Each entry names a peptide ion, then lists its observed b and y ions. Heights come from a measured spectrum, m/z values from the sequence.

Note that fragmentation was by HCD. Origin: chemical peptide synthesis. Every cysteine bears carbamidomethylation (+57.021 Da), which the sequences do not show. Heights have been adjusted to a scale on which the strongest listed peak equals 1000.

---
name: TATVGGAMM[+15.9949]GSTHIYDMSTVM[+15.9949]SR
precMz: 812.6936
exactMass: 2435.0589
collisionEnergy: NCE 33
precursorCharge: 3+
mz: [173.092,175.119,262.151,274.140,373.208,409.186,487.251,508.255,609.302,696.334,800.858,827.375,874.376,939.896,942.402,975.415,1003.926,1032.436,1081.970,1105.465,1132.494,1218.524,1218.549,1355.608,1456.656,1543.688,1600.709]
intensity: [1000,912,78,849,225,89,67,124,107,259,164,416,128,236,332,132,194,870,127,950,143,405,405,193,82,59,127]
annotation: ["b2","y1","y2","b3","b4","y3","b6","y4","y5","y6","y14 2+","y7","y15 2+","y16 2+","y8","y17 2+","y18 2+","y19 2+","y20 2+","y9","y21 2+","b13","y10","y11","y12","y13","y14"]

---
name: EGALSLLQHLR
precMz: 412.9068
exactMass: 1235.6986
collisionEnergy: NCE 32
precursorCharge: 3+
mz: [175.119,187.071,213.135,258.108,277.164,288.203,333.706,390.248,425.262,433.764,490.306,525.825,553.320,571.309,666.405,779.489,866.521]
intensity: [247,61,79,14,48,199,362,322,404,1000,126,28,601,3,638,111,81]
annotation: ["y1","b2","y3 2+","b3","y4 2+","y2","y5 2+","y6 2+","y3","y7 2+","y8 2+","y9 2+","y4","b6","y5","y6","y7"]

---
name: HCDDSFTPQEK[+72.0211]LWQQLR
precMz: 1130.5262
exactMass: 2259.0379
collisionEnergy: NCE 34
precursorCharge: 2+
mz: [175.119,288.203,416.262,544.320,730.399,749.904,843.484,1043.600,1172.642,1300.701,1397.754,1498.801,1645.870,1732.902,1847.929,1962.956]
intensity: [226,77,75,143,213,28,132,167,135,63,1000,230,137,122,57,94]
annotation: ["y1","y2","y3","y4","y5","y11 2+","y6","y7","y8","y9","y10","y11","y12","y13","y14","y15"]

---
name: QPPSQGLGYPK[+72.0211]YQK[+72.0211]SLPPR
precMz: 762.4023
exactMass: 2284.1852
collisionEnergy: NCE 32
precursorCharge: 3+
mz: [175.119,226.119,272.172,369.224,410.203,482.309,538.262,569.341,595.283,613.314,679.377,758.875,765.389,769.457,789.420,874.473,897.515,928.452,1025.505,1060.579,1260.695,1357.747,1388.684]
intensity: [829,92,360,1000,161,471,93,186,177,23,582,63,63,285,100,44,267,247,209,157,48,66,48]
annotation: ["y1","b2","y2","y3","b4","y4","b5","y5","b6","b11 2+","y10 2+","b13 2+","b8","y6","y12 2+","y14 2+","y7","b9","b10","y8","y9","y10","b12"]

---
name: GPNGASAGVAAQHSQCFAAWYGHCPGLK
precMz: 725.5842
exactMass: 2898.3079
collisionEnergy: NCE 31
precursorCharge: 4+
mz: [147.113,155.081,260.197,269.124,317.218,326.146,356.184,414.271,466.226,555.252,559.266,574.302,603.286,640.287,667.316,768.382,782.362,820.865,835.051,856.384,891.398,891.902,931.445,959.927,1059.475,1117.525,1144.528,1173.039,1188.562,1243.529,1252.073,1259.599,1493.655]
intensity: [1000,465,92,452,78,229,38,328,214,104,16,64,75,16,30,882,97,37,267,56,41,171,632,611,167,351,35,436,177,14,408,107,32]
annotation: ["y1","b2","y2","b3","y3","b4","y6 2+","y4","y8 2+","b7","y9 2+","y5","b14 2+","y16 3+","b15 2+","y7","y21 3+","b17 2+","y23 3+","b18 2+","y15 2+","b19 2+","y8","y16 2+","y18 2+","y9","y20 2+","y21 2+","y10","b24 2+","y23 2+","y11","b16"]

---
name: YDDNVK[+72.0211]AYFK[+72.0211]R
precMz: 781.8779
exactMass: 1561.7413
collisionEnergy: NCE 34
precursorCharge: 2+
mz: [175.119,279.098,375.235,394.124,508.167,522.303,528.298,607.236,685.367,756.404,956.520,1055.588,1169.631,1284.658,1399.685]
intensity: [253,157,105,117,113,199,8,98,378,716,1000,187,95,111,58]
annotation: ["y1","b2","y2","b3","b4","y3","y7 2+","b5","y4","y5","y6","y7","y8","y9","y10"]

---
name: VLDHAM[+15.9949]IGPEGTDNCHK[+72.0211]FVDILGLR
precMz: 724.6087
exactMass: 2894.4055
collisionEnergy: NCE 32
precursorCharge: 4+
mz: [175.119,213.160,233.126,268.645,288.203,328.187,342.163,345.224,398.705,427.215,458.309,465.246,475.742,536.283,571.393,587.298,606.305,635.369,649.319,683.318,686.420,700.677,704.316,785.488,796.402,853.424,870.077,908.954,932.556,950.476,1022.002,1050.513,1079.519,1132.672,1269.731]
intensity: [1000,152,153,28,181,207,489,294,21,376,328,97,79,364,471,91,76,158,14,792,306,405,91,355,157,823,242,350,521,58,62,272,170,244,46]
annotation: ["y1","b2","b4 2+","b5 2+","y2","b3","b6 2+","y3","b7 2+","b8 2+","y4","b4","b9 2+","b5","y5","y14 3+","y15 3+","y10 2+","y16 3+","b6","y6","y18 3+","b18 3+","y7","b7","b8","b23 3+","y15 2+","y8","b9","y17 2+","y18 2+","b10","y9","y10"]

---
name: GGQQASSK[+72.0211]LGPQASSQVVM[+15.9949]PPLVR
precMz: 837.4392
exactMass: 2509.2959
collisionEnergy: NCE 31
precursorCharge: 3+
mz: [115.050,175.119,243.109,274.187,291.192,371.167,414.244,442.204,484.324,529.237,581.377,616.269,641.823,728.412,791.424,792.884,816.385,827.481,842.418,926.549,929.469,965.470,986.490,991.541,1054.608,1119.065,1141.640,1211.601,1228.672,1282.639,1299.709,1369.671,1524.820]
intensity: [96,933,279,137,114,114,36,283,61,416,1000,30,81,308,50,67,125,412,38,182,256,14,270,18,166,32,101,23,237,19,33,32,28]
annotation: ["b2","y1","b3","y2","y5 2+","b4","y7 2+","b5","y4","b6","y5","b7","b13 2+","y6","y15 2+","b16 2+","b8","y7","b17 2+","y8","b9","b19 2+","b10","y18 2+","y9","b22 2+","y10","b12","y11","b13","y12","b14","y14"]

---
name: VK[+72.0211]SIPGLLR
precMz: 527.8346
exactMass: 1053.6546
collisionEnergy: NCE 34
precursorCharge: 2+
mz: [175.119,278.184,288.203,300.192,387.224,458.309,478.300,555.361,668.445,755.477,955.594]
intensity: [234,19,64,234,125,20,21,662,127,1000,130]
annotation: ["y1","y5 2+","y2","b2","b3","y4","y8 2+","y5","y6","y7","y8"]

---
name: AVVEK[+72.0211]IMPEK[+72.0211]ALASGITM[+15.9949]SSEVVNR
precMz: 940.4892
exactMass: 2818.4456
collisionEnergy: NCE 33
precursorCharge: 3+
mz: [171.113,175.119,270.181,399.224,487.299,683.835,740.377,937.441,1151.573,1366.663,1479.747,1550.784,1611.866]
intensity: [64,595,129,43,65,310,82,214,115,349,284,1000,61]
annotation: ["b2","y1","b3","b4","y4","y13 2+","y14 2+","y8","y10","y13","y14","y15","b14"]

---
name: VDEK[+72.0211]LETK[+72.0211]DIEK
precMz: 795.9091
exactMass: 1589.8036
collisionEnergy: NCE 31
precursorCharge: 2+
mz: [147.113,215.103,276.155,344.145,389.239,444.221,504.266,544.261,624.340,657.345,704.383,786.388,805.430,934.473,1047.557,1087.552,1247.673,1315.663,1376.716,1491.742]
intensity: [804,474,314,283,320,70,291,274,161,178,230,80,705,735,1000,97,148,45,78,42]
annotation: ["y1","b2","y2","b3","y3","b7 2+","y4","b4","y9 2+","b5","y5","b6","y6","y7","y8","b8","y9","b10","y10","y11"]

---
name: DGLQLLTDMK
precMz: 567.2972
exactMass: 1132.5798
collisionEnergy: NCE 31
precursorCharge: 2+
mz: [147.113,173.056,278.153,286.140,393.180,414.198,494.228,527.282,607.312,720.396,741.414,848.455,961.539,1018.560]
intensity: [1000,235,680,968,404,168,496,102,361,631,67,312,66,29]
annotation: ["y1","b2","y2","b3","y3","b4","y4","b5","y5","y6","b7","y7","y8","y9"]

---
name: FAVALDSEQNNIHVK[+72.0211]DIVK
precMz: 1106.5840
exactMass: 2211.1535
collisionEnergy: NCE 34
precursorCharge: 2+
mz: [147.113,219.113,246.181,318.181,359.265,389.218,474.292,674.408,773.477,910.536,1023.620,1137.663,1251.706,1379.764,1439.691,1595.839,1710.866,1823.950]
intensity: [370,1000,143,799,106,349,139,426,233,483,108,86,183,68,78,97,250,99]
annotation: ["y1","b2","y2","b3","y3","b4","y4","y5","y6","y7","y8","y9","y10","y11","b13","y13","y14","y15"]